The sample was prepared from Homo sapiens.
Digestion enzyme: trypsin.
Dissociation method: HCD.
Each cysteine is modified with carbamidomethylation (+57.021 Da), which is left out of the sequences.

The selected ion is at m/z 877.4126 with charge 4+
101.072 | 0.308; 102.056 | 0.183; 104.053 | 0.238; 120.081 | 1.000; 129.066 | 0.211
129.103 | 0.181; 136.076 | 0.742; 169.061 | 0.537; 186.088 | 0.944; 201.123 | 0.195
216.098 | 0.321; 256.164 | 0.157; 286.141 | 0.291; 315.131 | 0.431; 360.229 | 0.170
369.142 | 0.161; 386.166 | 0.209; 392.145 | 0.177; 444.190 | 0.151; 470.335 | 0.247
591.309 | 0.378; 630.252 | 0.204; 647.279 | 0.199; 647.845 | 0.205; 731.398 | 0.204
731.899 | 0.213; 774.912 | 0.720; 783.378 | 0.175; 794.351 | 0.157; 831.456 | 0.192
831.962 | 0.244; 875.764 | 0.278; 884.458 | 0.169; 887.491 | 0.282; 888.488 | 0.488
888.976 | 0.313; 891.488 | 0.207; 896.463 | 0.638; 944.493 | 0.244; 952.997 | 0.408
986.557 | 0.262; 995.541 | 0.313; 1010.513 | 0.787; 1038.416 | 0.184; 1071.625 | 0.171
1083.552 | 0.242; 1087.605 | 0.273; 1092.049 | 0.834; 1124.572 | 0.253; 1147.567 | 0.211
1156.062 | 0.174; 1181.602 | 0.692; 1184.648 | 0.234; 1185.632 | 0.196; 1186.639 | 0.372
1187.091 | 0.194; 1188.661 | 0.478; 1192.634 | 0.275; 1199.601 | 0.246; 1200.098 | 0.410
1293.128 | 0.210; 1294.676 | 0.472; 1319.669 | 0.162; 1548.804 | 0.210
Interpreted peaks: 470.335 -> y4, 1071.625 -> y9, 1186.639 -> y10, 731.398 -> y12^2, 1548.804 -> y13, 774.912 -> y13^2, 831.456 -> y14^2, 888.488 -> y15^2, 952.997 -> y16^2, 1010.513 -> y17^2, 1092.049 -> y18^2, 1156.062 -> y19^2, 1199.601 -> y20^2, 186.088 -> b2, 315.131 -> b3, 386.166 -> b4, 647.279 -> b7, 794.351 -> b8, 1038.416 -> b10, 129.103 -> y1-18, 944.493 -> y16-17^2, 1083.552 -> y18-17^2, 1147.567 -> y19-17^2, 169.061 -> b2-17, 369.142 -> b4-17, 630.252 -> b7-17, 129.066 -> AG internal, 201.123 -> LS internal, 216.098 -> SQ internal, 392.145 -> FED internal, 101.072 -> Q immonium, 102.056 -> E immonium, 104.053 -> M immonium, 120.081 -> F immonium, 136.076 -> Y immonium, 731.899 -> y12^2 M+1, 831.962 -> y14^2 M+1, 1200.098 -> y20^2 M+1
Call: GQEAGGFFEDASQYDENLSFQDMNLSRPLLK
Certainty: high, 99%
Close rivals: n/a
PTMs: none; Formula: C153H228N40O53S; Matched intensity: 64%; Source protein: Probable ATP-dependent RNA helicase DDX27 (DDX27, Q96GQ7); Species: Homo sapiens; Precursor neutral mass: 3505.621 Da; Residues the ladder does not order: G1-Q2, G5-F7, E9-D10, F20-Q21, M23-R27, P28-K31